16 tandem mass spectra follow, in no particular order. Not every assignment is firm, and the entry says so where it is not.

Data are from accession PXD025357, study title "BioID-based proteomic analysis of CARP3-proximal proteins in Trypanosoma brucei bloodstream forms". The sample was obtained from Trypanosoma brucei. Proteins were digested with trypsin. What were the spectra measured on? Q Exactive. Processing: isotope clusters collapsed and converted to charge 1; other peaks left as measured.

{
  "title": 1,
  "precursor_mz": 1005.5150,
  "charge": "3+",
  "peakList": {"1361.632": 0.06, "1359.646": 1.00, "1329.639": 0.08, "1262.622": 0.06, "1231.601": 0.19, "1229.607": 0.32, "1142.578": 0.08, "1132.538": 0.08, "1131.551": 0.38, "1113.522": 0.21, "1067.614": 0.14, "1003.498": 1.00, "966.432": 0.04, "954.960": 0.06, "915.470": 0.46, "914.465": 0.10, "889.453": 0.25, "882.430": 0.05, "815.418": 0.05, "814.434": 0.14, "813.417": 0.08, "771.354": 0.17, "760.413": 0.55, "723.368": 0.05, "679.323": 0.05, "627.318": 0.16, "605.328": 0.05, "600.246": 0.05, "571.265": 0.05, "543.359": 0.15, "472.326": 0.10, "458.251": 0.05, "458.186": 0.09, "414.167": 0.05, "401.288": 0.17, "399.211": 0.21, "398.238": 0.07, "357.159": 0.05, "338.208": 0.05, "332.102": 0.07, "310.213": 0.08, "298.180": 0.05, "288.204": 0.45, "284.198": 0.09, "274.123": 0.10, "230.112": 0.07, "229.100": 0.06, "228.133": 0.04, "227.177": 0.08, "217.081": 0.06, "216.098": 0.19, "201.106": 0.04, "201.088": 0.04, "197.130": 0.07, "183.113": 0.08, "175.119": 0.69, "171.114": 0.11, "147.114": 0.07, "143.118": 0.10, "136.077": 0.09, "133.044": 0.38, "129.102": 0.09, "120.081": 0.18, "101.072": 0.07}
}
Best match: GLLNTSALTTLILDDNPMQNEGC[Carbamidomethyl]AAILR, probability 99%
Molecular formula: C127H216N36O44S2 | Bonds covered: 14 of 27 | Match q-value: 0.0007 | Organism: Trypanosoma brucei | Observed mass: 3013.523 Da | Residues the ladder does not order: G1-L2, T5-N16, G22-C23
Ion assignments: 101.07 Q immonium, 133.04 C(cam) immonium, 143.12 a2, 171.11 b2, 175.12 y1, 201.11 internal-PM-28, 216.10 internal-NT, 227.18 internal-LL, 228.13 internal-LN, 229.10 internal-PM, 284.20 b3, 288.20 y2, 357.16 internal-PMQ, 398.24 b4, 401.29 y3, 458.19 internal-LDDN, 472.33 y4, 543.36 y5, 600.25 internal-PMQNE, 760.41 y7, 889.45 y8, 1003.50 y9, 1067.61 b11-18, 1131.55 y10, 1262.62 y11, 1359.65 y12

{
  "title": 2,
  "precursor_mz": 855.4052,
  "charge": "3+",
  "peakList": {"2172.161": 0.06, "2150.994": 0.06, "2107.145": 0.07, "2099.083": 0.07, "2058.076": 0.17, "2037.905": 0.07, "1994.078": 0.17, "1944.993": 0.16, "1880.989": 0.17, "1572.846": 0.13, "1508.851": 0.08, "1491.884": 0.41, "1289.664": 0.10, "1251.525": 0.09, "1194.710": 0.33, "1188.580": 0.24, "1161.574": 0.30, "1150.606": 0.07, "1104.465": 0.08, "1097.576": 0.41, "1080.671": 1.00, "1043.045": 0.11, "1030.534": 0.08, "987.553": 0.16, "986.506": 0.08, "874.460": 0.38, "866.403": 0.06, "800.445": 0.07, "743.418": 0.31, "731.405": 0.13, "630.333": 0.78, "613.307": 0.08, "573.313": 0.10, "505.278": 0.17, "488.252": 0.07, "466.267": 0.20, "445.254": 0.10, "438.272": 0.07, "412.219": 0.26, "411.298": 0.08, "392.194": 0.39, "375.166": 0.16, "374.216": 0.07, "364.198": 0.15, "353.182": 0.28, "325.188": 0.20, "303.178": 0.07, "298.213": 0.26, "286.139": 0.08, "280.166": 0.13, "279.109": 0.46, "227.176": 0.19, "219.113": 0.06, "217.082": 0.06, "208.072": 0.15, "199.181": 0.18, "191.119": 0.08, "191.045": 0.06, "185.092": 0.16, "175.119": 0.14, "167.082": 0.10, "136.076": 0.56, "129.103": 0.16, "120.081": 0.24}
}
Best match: SETESEQEIAFYYLMLGQAAQR, probability 99%
Molecular formula: C112H170N28O39S | Bonds covered: 12 of 21 | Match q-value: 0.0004 | Organism: Trypanosoma brucei | Observed mass: 2563.194 Da | Residues the ladder does not order: S1-E2, T3-A10, F11-Y12
Ion assignments: 120.08 F immonium, 136.08 Y immonium, 175.12 y1, 217.08 b2, 303.18 y2, 374.22 y3, 445.25 y4, 573.31 y5, 613.31 y6-17, 630.33 y6, 743.42 y7, 874.46 y8, 987.55 y9, 1104.47 b10, 1150.61 y10

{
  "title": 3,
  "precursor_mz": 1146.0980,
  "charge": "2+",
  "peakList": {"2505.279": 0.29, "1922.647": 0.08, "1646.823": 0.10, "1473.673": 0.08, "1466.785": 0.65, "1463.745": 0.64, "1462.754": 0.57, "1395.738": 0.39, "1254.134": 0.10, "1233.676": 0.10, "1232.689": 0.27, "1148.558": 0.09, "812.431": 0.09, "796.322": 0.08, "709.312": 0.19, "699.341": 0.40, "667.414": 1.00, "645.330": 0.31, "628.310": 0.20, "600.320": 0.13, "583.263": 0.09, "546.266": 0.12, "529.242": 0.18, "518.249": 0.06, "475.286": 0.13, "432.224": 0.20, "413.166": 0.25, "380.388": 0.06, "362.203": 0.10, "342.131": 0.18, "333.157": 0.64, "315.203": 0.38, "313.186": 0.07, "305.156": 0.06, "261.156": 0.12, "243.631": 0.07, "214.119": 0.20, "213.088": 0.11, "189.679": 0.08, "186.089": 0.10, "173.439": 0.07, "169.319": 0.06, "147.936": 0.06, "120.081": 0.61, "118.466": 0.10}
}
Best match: NAFVNVALPFMAFSDPIAAPAK, probability 90%
Molecular formula: C108H163N25O28S | Bonds covered: 8 of 21 | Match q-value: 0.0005 | Organism: Trypanosoma brucei | Observed mass: 2290.181 Da | Residues the ladder does not order: N1-A2, A7-L8, P9-D15, P16-A19, P20-K22
Ion assignments: 120.08 F immonium, 186.09 b2, 213.09 internal-DP, 214.12 internal-VN, 305.16 a3, 313.19 internal-VNV, 315.20 y3, 333.16 b3, 432.22 b4, 529.24 b5-17, 546.27 b5, 628.31 b6-17, 645.33 b6, 667.41 y7, 699.34 b7-17, 812.43 b8-17, 1462.75 y14, 1463.75 y14 13C

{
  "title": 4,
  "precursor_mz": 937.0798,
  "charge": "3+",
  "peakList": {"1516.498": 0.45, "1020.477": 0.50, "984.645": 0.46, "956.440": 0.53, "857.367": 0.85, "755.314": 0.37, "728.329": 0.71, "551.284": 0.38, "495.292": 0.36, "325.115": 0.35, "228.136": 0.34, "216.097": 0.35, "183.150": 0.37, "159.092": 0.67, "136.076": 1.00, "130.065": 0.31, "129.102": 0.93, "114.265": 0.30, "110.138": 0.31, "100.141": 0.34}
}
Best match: ESSGAYNNQWMVLNMGAVESEAM[Oxidation]FK, probability 60%; anything else, probability 40%
Observed mass: 2808.218 Da
Ion assignments: 129.10 y1-18, 136.08 Y immonium, 159.09 W immonium, 216.10 internal-SGA, 228.14 internal-GAV, 728.33 y6, 857.37 y7, 956.44 y8

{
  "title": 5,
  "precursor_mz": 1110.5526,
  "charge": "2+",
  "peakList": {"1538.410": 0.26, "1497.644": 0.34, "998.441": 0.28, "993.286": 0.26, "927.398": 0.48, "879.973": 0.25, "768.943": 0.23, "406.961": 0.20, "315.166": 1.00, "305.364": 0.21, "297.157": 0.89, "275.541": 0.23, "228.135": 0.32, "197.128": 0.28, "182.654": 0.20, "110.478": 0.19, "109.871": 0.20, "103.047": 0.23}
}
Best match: INSLPVVDAEALASC[Carbamidomethyl]FSEAAR, probability 90%
Molecular formula: C95H154N26O33S | Bonds covered: 4 of 20 | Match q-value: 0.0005 | Organism: Trypanosoma brucei | Observed mass: 2219.091 Da | Residues the ladder does not order: I1-N2, L4-L12, S14-R21
Ion assignments: 197.13 internal-PV, 228.14 b2, 297.16 b3-18, 315.17 b3, 927.40 y8, 998.44 y9

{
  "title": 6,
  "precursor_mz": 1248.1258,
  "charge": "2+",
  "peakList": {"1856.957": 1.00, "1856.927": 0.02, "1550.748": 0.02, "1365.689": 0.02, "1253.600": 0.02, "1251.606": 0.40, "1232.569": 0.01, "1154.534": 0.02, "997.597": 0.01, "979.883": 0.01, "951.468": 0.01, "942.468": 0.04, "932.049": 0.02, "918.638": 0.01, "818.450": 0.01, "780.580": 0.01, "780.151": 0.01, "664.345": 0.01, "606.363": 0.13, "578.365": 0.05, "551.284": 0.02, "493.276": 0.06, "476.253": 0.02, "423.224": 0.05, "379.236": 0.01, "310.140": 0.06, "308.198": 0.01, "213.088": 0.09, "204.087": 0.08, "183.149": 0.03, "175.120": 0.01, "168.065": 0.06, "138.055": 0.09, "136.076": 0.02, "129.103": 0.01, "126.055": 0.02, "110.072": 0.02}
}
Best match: SEPDPLPPLANIPPDVYENYVR, probability 90%
Molecular formula: C114H171N27O36 | Bonds covered: 6 of 21 | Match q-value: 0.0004 | Organism: Trypanosoma brucei | Observed mass: 2494.237 Da | Residues the ladder does not order: S1-L6, P7-I12, P14-D15, V16-E18, N19-V21
Ion assignments: 136.08 Y immonium, 175.12 y1, 213.09 internal-PD, 308.20 internal-PLP, 310.14 internal-PDP, 379.24 internal-PPLA, 423.22 internal-PDPL, 493.28 internal-PPLAN, 551.28 y4, 606.36 internal-PPLANI, 942.47 y7, 1154.53 y9, 1251.61 y10, 1856.96 y16

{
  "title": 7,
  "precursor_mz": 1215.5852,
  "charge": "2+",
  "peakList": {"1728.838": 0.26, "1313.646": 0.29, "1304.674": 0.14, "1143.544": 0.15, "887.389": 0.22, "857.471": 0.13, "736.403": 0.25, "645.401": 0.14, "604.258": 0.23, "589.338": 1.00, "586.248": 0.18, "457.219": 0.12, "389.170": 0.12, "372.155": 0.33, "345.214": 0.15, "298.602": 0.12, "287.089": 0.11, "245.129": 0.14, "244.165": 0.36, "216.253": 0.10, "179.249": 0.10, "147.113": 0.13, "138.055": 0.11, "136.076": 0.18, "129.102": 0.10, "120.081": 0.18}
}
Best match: TNSSVDVGGQTAGIFEMFPFTPK, probability 90%
Molecular formula: C109H164N26O35S | Bonds covered: 8 of 22 | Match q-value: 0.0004 | Organism: Trypanosoma brucei | Observed mass: 2429.156 Da | Residues the ladder does not order: T1-D6, V7-A12, G13-I14, F15-M17, P19-F20
Ion assignments: 120.08 F immonium, 129.10 y1-18, 147.11 y1, 244.17 y2, 245.13 internal-FP, 345.21 y3, 372.16 b4-18, 389.17 internal-SSVD, 586.25 b6-18, 589.34 y5, 604.26 b6, 736.40 y6, 1143.54 y9, 1313.65 y11

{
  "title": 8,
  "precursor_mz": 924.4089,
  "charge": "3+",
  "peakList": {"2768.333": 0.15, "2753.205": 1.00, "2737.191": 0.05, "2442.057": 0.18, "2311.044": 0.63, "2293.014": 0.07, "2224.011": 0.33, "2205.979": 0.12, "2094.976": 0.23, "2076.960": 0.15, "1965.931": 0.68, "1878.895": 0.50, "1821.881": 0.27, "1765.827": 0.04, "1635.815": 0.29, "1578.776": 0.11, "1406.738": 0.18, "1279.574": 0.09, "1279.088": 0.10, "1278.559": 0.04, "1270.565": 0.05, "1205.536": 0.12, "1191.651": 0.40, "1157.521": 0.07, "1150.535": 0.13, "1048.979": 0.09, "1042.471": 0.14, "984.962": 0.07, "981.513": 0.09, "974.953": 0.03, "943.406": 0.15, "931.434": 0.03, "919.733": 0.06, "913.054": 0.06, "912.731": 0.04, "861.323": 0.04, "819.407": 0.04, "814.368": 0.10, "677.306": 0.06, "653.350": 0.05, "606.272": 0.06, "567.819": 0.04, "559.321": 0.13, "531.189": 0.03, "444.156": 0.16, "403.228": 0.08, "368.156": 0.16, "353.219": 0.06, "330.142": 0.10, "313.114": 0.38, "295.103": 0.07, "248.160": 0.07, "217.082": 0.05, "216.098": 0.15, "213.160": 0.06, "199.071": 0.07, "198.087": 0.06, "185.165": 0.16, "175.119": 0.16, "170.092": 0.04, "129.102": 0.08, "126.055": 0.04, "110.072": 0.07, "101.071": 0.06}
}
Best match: none found
Observed mass: 2770.205 Da

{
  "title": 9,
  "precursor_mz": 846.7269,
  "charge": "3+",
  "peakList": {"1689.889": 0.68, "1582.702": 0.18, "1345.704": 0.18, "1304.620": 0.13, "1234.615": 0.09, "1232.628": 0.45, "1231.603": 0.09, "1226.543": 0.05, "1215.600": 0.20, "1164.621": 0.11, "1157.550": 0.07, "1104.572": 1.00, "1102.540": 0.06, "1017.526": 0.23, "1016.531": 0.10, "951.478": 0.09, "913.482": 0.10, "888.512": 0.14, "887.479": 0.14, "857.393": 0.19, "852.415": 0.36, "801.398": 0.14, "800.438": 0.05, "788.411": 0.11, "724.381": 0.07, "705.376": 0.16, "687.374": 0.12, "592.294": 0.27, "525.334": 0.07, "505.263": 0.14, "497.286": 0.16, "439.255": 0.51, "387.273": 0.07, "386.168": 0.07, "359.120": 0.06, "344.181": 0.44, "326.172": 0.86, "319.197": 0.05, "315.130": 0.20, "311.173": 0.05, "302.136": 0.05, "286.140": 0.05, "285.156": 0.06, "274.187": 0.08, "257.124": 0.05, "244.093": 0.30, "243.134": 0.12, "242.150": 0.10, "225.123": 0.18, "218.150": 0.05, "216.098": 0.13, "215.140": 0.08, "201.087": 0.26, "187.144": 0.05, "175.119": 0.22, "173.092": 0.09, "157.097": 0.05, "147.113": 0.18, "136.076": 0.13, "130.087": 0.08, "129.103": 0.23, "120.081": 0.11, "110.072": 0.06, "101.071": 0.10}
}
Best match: unidentified
Observed mass: 2537.159 Da

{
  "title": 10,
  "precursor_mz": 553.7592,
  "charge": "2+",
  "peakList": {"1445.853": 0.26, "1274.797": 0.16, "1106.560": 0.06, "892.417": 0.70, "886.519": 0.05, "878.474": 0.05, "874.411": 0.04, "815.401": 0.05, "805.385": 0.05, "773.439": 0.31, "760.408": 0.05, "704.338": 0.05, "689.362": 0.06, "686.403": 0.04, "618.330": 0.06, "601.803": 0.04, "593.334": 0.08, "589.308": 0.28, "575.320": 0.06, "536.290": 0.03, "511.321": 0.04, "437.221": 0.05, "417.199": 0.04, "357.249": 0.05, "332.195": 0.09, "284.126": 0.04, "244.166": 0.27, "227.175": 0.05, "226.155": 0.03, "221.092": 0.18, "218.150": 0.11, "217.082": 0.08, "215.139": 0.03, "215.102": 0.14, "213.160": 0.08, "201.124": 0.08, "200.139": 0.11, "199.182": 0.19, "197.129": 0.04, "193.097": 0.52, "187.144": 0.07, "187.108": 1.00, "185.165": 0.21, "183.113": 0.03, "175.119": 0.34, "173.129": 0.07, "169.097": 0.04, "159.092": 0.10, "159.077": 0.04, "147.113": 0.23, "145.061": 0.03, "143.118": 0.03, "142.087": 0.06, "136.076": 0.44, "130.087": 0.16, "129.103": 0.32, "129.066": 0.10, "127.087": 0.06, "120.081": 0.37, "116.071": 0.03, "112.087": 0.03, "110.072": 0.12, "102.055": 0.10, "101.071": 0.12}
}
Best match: no reliable match
Observed mass: 1105.504 Da

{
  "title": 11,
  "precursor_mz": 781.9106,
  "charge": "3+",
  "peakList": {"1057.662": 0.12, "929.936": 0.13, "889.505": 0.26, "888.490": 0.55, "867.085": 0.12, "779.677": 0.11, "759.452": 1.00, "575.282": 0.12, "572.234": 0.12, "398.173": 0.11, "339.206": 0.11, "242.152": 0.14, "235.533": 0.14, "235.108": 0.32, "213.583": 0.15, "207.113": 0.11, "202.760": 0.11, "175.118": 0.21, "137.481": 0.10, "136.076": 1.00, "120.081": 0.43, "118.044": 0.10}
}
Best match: unidentified
Observed mass: 2342.710 Da

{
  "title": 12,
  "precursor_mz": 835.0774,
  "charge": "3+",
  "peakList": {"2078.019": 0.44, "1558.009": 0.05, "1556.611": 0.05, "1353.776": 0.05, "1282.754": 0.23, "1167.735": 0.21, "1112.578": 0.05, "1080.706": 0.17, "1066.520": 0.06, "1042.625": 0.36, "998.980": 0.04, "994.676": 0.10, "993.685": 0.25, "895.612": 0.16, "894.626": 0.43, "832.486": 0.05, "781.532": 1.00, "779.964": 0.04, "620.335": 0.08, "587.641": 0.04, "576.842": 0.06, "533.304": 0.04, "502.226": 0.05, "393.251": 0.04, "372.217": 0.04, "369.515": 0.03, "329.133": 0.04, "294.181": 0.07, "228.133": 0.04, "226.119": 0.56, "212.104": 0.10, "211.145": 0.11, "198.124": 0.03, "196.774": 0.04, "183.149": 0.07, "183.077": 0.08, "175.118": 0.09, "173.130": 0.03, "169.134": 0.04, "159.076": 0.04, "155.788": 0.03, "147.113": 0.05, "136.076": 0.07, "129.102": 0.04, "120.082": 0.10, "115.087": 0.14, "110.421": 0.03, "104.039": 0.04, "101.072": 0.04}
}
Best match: [Acetyl]-SAPQPLSESFTHLVGDC[Carbamidomethyl]ELVFK, probability 60%; anything else, probability 40%
Observed mass: 2502.210 Da
Ion assignments: 101.07 Q immonium, 120.08 F immonium, 129.10 y1-18, 147.11 y1, 183.08 b2-18, 294.18 y2, 393.25 y3, 1066.52 y9, 2078.02 y18

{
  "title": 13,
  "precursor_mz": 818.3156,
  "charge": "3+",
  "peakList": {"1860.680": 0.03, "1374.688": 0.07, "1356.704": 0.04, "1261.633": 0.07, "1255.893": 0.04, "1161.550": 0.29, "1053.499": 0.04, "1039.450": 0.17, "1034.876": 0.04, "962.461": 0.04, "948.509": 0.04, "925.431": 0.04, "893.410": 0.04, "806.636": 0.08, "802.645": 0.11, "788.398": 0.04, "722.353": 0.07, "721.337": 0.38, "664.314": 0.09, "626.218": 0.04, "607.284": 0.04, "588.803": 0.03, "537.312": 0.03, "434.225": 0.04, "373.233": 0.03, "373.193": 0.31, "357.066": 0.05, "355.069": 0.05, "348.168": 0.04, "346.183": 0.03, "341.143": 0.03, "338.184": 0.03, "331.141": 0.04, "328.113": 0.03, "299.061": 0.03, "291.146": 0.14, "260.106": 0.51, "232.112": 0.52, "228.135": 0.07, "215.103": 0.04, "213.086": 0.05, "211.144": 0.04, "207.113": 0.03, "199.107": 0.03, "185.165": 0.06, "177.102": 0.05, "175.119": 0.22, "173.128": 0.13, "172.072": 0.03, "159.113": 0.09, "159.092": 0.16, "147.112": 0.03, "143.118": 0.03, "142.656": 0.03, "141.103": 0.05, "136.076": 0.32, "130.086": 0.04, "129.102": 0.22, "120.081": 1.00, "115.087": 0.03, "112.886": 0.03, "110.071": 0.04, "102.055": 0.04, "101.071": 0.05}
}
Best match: unidentified
Observed mass: 2451.925 Da

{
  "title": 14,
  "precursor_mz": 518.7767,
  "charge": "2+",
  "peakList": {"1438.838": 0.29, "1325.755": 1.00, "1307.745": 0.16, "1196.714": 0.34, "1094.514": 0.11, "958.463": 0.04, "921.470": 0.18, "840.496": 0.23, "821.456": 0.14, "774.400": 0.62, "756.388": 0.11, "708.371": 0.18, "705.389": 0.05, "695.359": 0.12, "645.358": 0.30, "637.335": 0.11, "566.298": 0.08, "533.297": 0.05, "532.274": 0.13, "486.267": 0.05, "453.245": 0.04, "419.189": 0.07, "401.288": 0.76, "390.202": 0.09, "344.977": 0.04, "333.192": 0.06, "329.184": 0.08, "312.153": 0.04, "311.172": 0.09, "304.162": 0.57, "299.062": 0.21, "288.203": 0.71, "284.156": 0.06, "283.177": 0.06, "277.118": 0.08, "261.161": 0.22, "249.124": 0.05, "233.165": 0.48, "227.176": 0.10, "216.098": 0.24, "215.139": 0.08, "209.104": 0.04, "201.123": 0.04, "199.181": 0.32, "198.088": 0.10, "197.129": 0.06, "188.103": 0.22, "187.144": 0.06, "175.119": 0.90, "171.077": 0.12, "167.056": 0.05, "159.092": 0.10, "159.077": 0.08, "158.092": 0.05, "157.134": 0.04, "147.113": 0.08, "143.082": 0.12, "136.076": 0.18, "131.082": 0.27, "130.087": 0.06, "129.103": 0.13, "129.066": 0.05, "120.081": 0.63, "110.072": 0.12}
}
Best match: unidentified
Observed mass: 1035.539 Da

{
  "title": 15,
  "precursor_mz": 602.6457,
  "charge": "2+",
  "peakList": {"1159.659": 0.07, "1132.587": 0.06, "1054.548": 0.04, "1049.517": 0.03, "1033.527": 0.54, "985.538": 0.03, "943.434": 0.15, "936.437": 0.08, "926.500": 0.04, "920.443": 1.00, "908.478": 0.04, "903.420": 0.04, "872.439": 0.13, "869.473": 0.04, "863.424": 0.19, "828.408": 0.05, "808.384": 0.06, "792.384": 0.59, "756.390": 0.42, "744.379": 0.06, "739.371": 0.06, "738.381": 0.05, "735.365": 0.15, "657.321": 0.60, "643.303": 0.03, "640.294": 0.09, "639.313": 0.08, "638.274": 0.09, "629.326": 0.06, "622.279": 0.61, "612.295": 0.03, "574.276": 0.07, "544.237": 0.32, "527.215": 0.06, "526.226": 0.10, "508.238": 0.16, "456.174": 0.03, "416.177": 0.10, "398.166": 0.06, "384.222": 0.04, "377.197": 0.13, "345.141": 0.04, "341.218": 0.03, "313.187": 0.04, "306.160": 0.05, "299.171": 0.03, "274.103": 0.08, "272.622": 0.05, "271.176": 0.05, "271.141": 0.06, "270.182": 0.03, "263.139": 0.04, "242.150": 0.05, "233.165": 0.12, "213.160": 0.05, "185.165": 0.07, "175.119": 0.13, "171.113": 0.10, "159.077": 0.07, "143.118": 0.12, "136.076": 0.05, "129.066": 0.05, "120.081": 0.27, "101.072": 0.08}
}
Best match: no peptide assigned
Observed mass: 1203.277 Da

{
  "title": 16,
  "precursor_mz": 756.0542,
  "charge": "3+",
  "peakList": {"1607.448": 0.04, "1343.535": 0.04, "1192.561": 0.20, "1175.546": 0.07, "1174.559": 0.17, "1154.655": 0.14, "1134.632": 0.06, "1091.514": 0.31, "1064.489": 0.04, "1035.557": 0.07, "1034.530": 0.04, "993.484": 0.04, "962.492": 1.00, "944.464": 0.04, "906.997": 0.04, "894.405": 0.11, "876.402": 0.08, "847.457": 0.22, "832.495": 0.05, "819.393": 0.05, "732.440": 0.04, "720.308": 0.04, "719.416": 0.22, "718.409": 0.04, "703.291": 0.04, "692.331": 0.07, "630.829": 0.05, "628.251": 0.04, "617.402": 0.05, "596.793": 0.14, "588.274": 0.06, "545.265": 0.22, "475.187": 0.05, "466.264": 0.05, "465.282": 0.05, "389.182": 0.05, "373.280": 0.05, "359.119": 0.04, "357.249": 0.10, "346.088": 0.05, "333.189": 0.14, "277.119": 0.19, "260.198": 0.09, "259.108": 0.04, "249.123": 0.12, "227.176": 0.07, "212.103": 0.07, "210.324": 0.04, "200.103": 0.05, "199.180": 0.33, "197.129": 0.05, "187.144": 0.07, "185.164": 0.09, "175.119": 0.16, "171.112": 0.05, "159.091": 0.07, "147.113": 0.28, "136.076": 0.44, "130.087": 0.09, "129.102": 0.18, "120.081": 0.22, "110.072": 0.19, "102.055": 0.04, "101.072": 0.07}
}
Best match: unidentified
Observed mass: 2265.141 Da